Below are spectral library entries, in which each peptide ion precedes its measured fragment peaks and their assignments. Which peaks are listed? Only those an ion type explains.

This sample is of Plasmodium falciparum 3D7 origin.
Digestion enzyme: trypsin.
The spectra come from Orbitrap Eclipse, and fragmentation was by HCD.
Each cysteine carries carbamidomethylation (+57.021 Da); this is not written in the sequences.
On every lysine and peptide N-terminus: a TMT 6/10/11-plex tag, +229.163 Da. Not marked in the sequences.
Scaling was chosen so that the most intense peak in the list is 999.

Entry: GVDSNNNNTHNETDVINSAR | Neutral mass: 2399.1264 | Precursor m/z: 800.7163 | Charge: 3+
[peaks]
[110.071, 309] (imm(H))
[175.119, 205] (y1+)
[230.170, 999] (whole tag)
[287.192, 46] (b1+)
[333.188, 38] (y3+)
[386.260, 76] (b2+)
[430.205, 38] (y4-NH3+)
[447.231, 48] (y4+)
[501.288, 230] (b3+)
[588.319, 47] (b4+)
[659.384, 168] (y6+)
[702.363, 119] (b5+)
[788.410, 42] (a6+)
[816.407, 94] (b6+)
[875.460, 89] (y8+)
[930.448, 67] (b7+)
[1004.502, 90] (y9+)
[1044.492, 64] (b8+)
[1101.524, 57] (y10-NH3+)
[1118.545, 185] (y10+)
[1145.532, 57] (b9+)
[1255.605, 67] (y11+)
END
Assignment confidence: 0.99

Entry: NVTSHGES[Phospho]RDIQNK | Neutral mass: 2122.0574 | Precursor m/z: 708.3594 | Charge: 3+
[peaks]
[110.071, 237] (imm(H))
[230.170, 999] (whole tag)
[316.218, 95] (a1+)
[344.213, 314] (b1+)
[376.276, 232] (y1+)
[415.287, 106] (a2+)
[443.282, 151] (b2+)
[490.319, 155] (y2+)
[536.310, 35] (y7-H3PO4++)
[544.329, 137] (b3+)
[601.352, 49] (y3-NH3+)
[603.367, 36] (a4+)
[613.351, 66] (b4-H2O+)
[618.376, 102] (y3+)
[631.361, 141] (b4+)
[647.819, 37] (b10-H3PO4++)
[648.321, 58] (b10-H3PO4++ isotope)
[675.701, 184] (p-H3PO4+++)
[697.871, 33] (y10-H3PO4++)
[731.461, 89] (y4+)
[740.424, 42] (a5+)
[768.418, 43] (b5+)
[846.487, 65] (y5+)
END
Assignment confidence: 0.99